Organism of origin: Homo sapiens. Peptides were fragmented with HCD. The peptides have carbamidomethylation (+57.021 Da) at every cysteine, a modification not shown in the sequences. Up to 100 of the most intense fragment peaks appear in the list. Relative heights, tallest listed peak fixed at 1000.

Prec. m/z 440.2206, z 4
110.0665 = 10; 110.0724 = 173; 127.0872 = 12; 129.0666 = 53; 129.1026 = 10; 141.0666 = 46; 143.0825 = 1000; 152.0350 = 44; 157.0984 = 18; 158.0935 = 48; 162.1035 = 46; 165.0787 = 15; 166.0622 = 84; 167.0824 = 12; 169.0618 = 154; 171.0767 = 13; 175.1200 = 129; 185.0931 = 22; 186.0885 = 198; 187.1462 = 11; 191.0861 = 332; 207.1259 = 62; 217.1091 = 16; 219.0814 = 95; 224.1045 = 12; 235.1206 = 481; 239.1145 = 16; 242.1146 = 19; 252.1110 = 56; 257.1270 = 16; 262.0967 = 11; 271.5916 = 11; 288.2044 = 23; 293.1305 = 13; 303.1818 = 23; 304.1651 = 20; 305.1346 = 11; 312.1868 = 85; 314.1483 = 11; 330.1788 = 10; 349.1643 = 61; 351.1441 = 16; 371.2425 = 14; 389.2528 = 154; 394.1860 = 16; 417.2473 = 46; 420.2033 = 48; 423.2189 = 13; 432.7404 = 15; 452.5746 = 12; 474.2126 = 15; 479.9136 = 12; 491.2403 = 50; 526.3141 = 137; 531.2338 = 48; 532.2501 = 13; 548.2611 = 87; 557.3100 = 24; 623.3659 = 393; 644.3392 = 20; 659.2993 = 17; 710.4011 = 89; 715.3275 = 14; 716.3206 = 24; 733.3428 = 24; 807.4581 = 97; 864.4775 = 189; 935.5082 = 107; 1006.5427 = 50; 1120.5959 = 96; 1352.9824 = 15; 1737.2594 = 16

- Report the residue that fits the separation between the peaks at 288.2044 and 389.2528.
  gap=101.0484; residue=threonine (T); residue mass=101.0477

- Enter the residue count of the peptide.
  Its length is 17 residues.

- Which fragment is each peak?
  imm(H) 110.07 | int. AG 129.07 | int. AA 143.08 | int. PS-CO 157.10 | y1-NH3 158.09 | int. PS-H2O 167.08 | y1 175.12 | int. PS 185.09 | int. GQ 186.09 | a2 191.09 | int. PH-CO 207.13 | b2 219.08 | int. GPS-H2O 224.10 | int. PH 235.12 | int. HT 239.11 | int. GPS 242.11 | int. HN 252.11 | int. NAA 257.13 | y2 288.20 | y5-H2O^2 303.18 | y5^2 312.19 | int. NAAG 314.15 | int. PHN 349.16 | y3-H2O 371.24 | y3 389.25 | int. HNAA 394.19 | int. GQPH 420.20 | y8^2 432.74 | int. PHNAA 491.24 | y4 526.31 | int. PHNAAG 548.26 | y5 623.37 | y6 710.40 | y7 807.46 | y8 864.48 | y9 935.51 | y10 1006.54 | y11 1120.60

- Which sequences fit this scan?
  SMGQPHNAAGPSPHTLR
Estimated confidence: almost certain, 99%
Competing matches: -